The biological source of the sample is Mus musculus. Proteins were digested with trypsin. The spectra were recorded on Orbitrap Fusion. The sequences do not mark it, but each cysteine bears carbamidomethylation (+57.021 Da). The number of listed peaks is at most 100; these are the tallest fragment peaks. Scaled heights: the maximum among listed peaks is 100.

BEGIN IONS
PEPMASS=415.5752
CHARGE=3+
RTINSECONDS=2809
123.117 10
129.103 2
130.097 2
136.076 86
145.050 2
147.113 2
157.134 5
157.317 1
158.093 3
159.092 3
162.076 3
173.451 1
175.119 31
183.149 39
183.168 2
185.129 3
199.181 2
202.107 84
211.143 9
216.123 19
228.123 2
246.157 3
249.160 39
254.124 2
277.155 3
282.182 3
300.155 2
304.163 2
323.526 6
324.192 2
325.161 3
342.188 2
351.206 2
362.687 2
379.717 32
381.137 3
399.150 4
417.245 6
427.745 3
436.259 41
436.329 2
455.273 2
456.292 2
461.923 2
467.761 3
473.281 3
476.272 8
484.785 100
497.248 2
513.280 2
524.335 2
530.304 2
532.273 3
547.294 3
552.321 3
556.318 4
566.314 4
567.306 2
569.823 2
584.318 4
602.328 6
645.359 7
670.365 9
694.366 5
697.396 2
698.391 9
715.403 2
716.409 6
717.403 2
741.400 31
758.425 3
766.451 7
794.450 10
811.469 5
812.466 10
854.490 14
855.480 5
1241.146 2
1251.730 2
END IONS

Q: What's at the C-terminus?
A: It is arginine (R).

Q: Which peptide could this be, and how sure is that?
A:
1. LYPIANRLER [firm]

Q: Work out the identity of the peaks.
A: y8²⁺ 484.785 | Y immonium 136.076 | y7²⁺ 436.259 | int PI-CO 183.149 | a2 249.160 | y6²⁺ 379.717 | y1 175.119 | y6-NH3 741.400 | y7-NH3 854.490 | int PI 211.143 | y5-NH3 670.365 | y8-NH3²⁺ 476.272 | y3 417.245 | y8³⁺ 323.526 | int IA-CO 157.134 | y4-NH3 556.318 | y9²⁺ 566.314 | y7-NH3²⁺ 427.745 | int PIANR 552.321 | int PIA 282.182 | int IA 185.129 | y6 758.425 | y1-NH3 158.093 | b2 277.155 | int IANR 455.273 | int ANR 342.188 | y2 304.163 | int NRLE 513.280